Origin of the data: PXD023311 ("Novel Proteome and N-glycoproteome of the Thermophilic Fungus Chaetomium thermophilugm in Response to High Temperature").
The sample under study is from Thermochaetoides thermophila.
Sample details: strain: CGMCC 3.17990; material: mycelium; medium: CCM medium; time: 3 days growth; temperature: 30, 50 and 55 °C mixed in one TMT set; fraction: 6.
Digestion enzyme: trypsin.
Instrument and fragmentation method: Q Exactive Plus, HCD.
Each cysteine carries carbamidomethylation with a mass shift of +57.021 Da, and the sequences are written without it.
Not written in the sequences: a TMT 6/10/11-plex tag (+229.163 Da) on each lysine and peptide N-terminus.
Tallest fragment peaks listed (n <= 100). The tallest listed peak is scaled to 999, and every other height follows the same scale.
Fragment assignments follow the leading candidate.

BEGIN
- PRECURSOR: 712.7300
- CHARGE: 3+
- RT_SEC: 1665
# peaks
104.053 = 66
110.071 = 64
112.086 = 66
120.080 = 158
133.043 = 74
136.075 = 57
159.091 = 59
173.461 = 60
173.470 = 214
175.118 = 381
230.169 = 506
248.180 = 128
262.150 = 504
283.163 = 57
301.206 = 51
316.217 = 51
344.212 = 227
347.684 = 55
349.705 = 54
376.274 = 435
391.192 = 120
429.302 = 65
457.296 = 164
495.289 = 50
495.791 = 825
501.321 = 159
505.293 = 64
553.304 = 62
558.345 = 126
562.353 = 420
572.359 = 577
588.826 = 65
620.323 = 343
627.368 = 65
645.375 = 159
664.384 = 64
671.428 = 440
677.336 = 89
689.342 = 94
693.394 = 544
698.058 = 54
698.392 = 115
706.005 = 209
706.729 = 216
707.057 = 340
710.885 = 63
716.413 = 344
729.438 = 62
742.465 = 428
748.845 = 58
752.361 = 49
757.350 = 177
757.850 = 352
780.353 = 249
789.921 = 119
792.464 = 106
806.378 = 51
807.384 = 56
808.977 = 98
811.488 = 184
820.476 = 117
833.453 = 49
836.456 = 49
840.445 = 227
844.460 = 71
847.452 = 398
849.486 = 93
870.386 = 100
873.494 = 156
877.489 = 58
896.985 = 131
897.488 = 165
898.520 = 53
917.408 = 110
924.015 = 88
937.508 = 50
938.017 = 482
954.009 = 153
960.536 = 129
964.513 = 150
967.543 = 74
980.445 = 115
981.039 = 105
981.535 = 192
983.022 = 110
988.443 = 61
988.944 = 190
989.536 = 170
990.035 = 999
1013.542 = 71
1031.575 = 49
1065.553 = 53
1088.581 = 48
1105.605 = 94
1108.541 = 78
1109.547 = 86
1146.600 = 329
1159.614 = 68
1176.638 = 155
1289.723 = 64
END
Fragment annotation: 175.118 = y1, 262.150 = y2, 391.192 = y3, 877.489 = y5, 495.791 = y6(2+), 1105.605 = y7, 553.304 = y7(2+), 1176.638 = y8, 588.826 = y8(2+), 1289.723 = y9, 710.885 = y10(2+), 789.921 = y12(2+), 840.445 = y13(2+), 896.985 = y14(2+), 344.212 = b1, 457.296 = b2, 558.345 = b3, 645.375 = b4, 716.413 = b5, 847.452 = b6, 960.536 = b7, 1031.575 = b8, 1146.600 = b9, 808.977 = b11(2+), 873.494 = b12(2+), 938.017 = b13(2+), 981.535 = b14(2+), 1088.581 = y7-NH3, 1159.614 = y8-NH3, 627.368 = b4-H2O, 316.217 = a1, 429.302 = a2, 706.729 = precursor-H2O(3+), 707.057 = precursor-NH3(3+), 104.053 = Imm-M, 112.086 = Imm-R-NH3, 230.169 = intact tag, 897.488 = y14(2+) M+1
Match: NLTSAMIADLKEESR (99%)
Mods: only the fixed ones; Chemical formula: C85[13C]8H160N22[15N]2O30S; Error: +0.9 ppm; Bonds covered: 14 of 14; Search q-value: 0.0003; From protein: Uncharacterized protein (CTHT_0011700, G0S0Y7); Location: 50-64; Order not shown by the fragments: none